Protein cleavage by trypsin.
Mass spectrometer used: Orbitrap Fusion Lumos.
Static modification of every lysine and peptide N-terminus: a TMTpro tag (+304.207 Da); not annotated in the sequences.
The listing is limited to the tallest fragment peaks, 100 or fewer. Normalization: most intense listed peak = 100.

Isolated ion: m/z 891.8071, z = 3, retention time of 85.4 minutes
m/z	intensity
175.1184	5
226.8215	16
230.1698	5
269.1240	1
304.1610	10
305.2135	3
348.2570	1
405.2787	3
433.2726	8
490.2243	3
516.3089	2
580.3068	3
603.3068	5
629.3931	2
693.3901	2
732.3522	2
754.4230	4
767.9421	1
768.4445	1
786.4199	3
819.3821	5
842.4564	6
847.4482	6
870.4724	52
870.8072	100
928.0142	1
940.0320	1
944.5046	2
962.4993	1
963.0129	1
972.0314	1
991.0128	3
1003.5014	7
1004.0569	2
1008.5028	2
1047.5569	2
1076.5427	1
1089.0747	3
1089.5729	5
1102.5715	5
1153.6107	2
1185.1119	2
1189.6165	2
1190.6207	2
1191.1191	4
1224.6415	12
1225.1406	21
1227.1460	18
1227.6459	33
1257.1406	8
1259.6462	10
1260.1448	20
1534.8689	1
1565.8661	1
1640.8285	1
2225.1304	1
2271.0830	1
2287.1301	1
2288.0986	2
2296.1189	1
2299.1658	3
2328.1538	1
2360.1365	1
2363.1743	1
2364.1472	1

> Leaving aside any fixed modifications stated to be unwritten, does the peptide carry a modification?
Yes, the peptide carries oxidation on M2.

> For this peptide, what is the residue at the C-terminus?
The residue is arginine (R).

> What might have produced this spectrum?
QM(+15.99)LGEEMKVIASELGEER
How sure: 0.99

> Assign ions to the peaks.
y1 (175.1184), y2 (304.1610), cleaved tag (305.2135), a1 (405.2787), b1 (433.2726), y4 (490.2243), b2-CH4SO (516.3089), b2 (580.3068), y5 (603.3068), b3-CH4SO (629.3931), b3 (693.3901), y6 (732.3522), y11²⁺ (767.9421), y11²⁺+i (768.4445), b8²⁺ (786.4199), y7 (819.3821), precursor-CH4SO³⁺ (870.4724), precursor-CH4SO³⁺+i (870.8072), b11²⁺ (928.0142), b6-CH4SO (944.5046), y14²⁺ (962.4993), b12-NH3²⁺ (963.0129), y15²⁺ (991.0128), y9 (1003.5014), b6 (1008.5028), y16²⁺ (1047.5569), y10 (1102.5715), y11 (1534.8689)

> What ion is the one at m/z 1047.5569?
The peak at m/z 1047.5569 belongs to y16²⁺, i.e. the last 16 residues (LGEEMKVIASELGEER), charge 2+.

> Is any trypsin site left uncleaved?
Yes, 1; the enzyme did not cut after K8.

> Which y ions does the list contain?
y1, y2, y4, y5, y6, y7, y9, y10, y11, y14, y15 and y16.

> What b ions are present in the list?
b1, b2, b3, b6, b8 and b11.